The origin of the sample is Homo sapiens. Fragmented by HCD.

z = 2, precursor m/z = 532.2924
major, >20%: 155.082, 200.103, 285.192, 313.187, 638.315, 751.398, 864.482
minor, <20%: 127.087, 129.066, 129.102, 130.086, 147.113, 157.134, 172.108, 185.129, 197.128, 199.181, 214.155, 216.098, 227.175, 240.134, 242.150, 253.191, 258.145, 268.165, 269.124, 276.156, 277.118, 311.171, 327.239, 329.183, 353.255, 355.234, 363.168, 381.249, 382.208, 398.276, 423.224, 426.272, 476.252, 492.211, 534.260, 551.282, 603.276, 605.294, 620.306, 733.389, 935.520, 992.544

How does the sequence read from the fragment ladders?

The precursor at m/z 532.2924 with charge 2+ has a neutral mass of 1062.570 Da.

With water plus a proton (19.018) as the starting point, the y ladder from the C-terminus reads:
y1 147.113: +128.095 = K
y2 276.156: +129.043 = E
y3 423.224: +147.068 = F
y4 551.282: +128.058 = Q
y5 638.315: +87.033 = S
y6 751.398: +113.083 = L/I
y7 864.482: +113.084 = L/I
y8 935.520: +71.038 = A
y9 992.544: +57.024 = G
From the end of the y ladder to the whole peptide (MH+): 71.03 = A

Beginning at a proton (1.007), read the b ions from the N-terminus:
b ion 129.066: +128.059 = a gap that may be Q, or A + G (this step gives no order)
b ion 200.103: +71.037 = A
b ion 313.187: +113.084 = L/I
b ion 426.272: +113.085 = L/I

It matches AGAILSQFEK, which is 1062.571 Da by calculation. Telling L from I takes more than these masses.

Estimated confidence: secure
Peak assignments:
ion	m/z
y1	147.113
y2	276.156
y3	423.224
y4	551.282
y5	638.315
y6	751.398
y7	864.482
y8	935.520
y9	992.544
b2	129.066
b3	200.103
b4	313.187
b5	426.272
y1-H2O	129.102
y1-NH3	130.086
y2-H2O	258.145
y4-NH3	534.260
y5-H2O	620.306
y6-H2O	733.389
a3	172.108
a4	285.192
a5	398.276
AI-CO internal	157.134
AI internal	185.129
IL-CO internal	199.181
SQ internal	216.098
IL internal	227.175
GAI internal	242.150
FE internal	277.118
LSQ-H2O internal	311.171
LSQ internal	329.183
GAIL internal	355.234
SQF internal	363.168
LSQF internal	476.252
SQFE internal	492.211